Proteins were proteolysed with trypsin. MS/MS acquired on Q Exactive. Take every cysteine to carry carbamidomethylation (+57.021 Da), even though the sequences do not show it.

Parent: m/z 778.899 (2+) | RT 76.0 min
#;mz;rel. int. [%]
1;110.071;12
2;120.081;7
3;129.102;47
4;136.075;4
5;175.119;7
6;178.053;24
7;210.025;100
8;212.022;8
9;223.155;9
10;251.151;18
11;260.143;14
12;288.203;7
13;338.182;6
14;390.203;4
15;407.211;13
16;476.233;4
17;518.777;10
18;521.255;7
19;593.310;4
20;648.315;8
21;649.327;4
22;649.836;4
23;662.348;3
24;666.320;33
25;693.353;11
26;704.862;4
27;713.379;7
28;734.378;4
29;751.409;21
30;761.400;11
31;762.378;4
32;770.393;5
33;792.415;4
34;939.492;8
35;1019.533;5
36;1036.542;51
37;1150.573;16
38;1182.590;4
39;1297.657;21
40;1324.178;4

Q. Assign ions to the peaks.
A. imm(F) at 120.081, y1-18 at 129.102, b2 at 260.143, b3 at 407.211, y9(2+) at 518.777, b4 at 521.255, y11(2+) at 649.327, y6 at 693.353, y12-17(2+) at 704.862, y12(2+) at 713.379, precursor-17(2+) at 770.393, y7 at 792.415, y8 at 939.492, y9 at 1036.542, y10 at 1150.573, y11 at 1297.657

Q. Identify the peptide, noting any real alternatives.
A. MKFNPFVTSDRSK, high, 99%

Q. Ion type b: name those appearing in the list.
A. b2, b3 and b4.